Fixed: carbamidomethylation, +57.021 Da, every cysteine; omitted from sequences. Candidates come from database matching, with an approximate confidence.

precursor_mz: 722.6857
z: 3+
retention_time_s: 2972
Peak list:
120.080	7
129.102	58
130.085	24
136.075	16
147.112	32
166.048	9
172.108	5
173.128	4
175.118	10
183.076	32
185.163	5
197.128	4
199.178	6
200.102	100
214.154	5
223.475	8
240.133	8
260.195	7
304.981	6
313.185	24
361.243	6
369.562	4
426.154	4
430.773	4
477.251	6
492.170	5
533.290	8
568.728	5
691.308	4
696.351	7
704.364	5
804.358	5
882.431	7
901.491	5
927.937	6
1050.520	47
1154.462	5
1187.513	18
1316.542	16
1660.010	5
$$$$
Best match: AQLLQCQHHPAWYGDTLK - very strong, 99%
Modified residues: only the fixed ones
Chemical formula: C97H144N28O27S
Precursor mass error: -5.7 ppm
Explained intensity: 70%
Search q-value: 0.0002
Order not fixed by the main ion series: A1-Q2, L4-H9, P10-A11, G14-D15
Marked peaks: y1-18 (129.102), y1-17 (130.085), imm(Y) (136.075), y1 (147.112), a2 (172.108), b2-17 (183.076), b2 (200.102), y2 (260.195), b3 (313.185), y3 (361.243), int. CQH (426.154), y5 (533.290), y6 (696.351), y7 (882.431), y9 (1050.520)

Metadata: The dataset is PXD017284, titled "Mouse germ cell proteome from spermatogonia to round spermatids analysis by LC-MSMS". Sample: Mus musculus. The sample: material: male germ cells; fraction: fraction 4. Cleavage enzyme: trypsin. These are HCD spectra acquired on Q Exactive HF.